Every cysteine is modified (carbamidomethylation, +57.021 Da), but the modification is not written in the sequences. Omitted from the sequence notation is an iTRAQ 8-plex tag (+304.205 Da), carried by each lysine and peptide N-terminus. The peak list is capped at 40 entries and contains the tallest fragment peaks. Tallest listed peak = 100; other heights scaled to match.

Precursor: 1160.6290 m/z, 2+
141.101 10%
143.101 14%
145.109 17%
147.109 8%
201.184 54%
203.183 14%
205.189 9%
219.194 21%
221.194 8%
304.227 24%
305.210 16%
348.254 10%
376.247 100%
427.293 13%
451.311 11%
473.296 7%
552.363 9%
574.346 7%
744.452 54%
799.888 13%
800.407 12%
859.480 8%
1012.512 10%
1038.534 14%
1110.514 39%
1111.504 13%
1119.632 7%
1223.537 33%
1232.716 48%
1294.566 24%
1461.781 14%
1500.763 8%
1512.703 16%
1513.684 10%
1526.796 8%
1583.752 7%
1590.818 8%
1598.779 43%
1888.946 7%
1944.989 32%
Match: APAWENDLFLDAVTK, carrying a sodium ion in place of a proton (+21.982 Da) at an undetermined site [strong, 90%]
Source protein: Clathrin heavy chain (CHC, B7G4Y3); Location: 1393-1407; Measured neutral mass: 2319.243 Da
Annotated peaks: 305.210 (cleaved tag) | 348.254 (a1) | 376.247 (b1) | 451.311 (y1) | 473.296 (b2) | 552.363 (y2) | 859.480 (y5) | 1119.632 (y7) | 1232.716 (y8) | 1461.781 (b10) | 1590.818 (y11) | 1598.779 (b11) | 1944.989 (y14)

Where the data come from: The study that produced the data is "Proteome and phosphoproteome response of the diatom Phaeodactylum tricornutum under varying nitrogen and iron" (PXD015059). The biological material was derived from Phaeodactylum tricornutum. Sample conditions: material: cells. Protease used: trypsin. Run on LTQ Orbitrap Velos.